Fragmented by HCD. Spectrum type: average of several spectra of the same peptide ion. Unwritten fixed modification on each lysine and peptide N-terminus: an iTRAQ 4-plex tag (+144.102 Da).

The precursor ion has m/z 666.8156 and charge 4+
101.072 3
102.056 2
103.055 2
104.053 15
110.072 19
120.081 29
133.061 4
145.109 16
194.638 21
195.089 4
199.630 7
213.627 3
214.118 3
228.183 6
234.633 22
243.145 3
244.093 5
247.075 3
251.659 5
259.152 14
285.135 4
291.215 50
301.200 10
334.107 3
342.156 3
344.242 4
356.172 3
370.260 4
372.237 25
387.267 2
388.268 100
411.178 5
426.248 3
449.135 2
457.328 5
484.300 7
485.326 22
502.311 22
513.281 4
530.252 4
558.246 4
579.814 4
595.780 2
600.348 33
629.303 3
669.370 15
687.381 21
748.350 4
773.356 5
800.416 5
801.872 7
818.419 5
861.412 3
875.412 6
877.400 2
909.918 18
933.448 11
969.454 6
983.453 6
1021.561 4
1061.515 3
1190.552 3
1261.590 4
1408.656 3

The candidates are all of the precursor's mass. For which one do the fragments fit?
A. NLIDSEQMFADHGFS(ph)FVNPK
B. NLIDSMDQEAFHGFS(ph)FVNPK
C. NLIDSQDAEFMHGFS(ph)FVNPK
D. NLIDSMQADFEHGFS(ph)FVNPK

NLIDSMDQEAFHGFS(ph)FVNPK, option B. Matched fragment ions of the b and y series: 15 for A, 19 for B, 15 for C and 16 for D.

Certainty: 99%
Peak annotations:
immonium Q	101.072
immonium E	102.056
immonium M	104.053
immonium H	110.072
immonium F	120.081
intact tag	145.109
y_2 2+	194.638
internal-HG	195.089
internal-VN	214.118
y_3-NH3 2+	243.145
internal-DQ	244.093
internal-MD	247.075
y_3 2+	251.659
b_1	259.152
internal-FH	285.135
y_1	291.215
internal-DSM	334.107
internal-FHG	342.156
a_2	344.242
internal-AFH	356.172
y_2-H2O	370.260
b_2	372.237
y_2	388.268
internal-DSMD	449.135
a_3	457.328
y_3-H2O	484.300
b_3	485.326
y_3	502.311
y_9-H3PO4 2+	579.814
b_4	600.348
b_5-H2O	669.370
b_5	687.381
b_12 2+	773.356
b_6-H2O	800.416
b_13 2+	801.872
b_6	818.419
b_14 2+	875.412
b_15-H3PO4 2+	909.918
b_7	933.448
b_16-H3PO4 2+	983.453
y_8-H3PO4	1021.561
b_8	1061.515
b_9	1190.552
b_10	1261.590
b_11	1408.656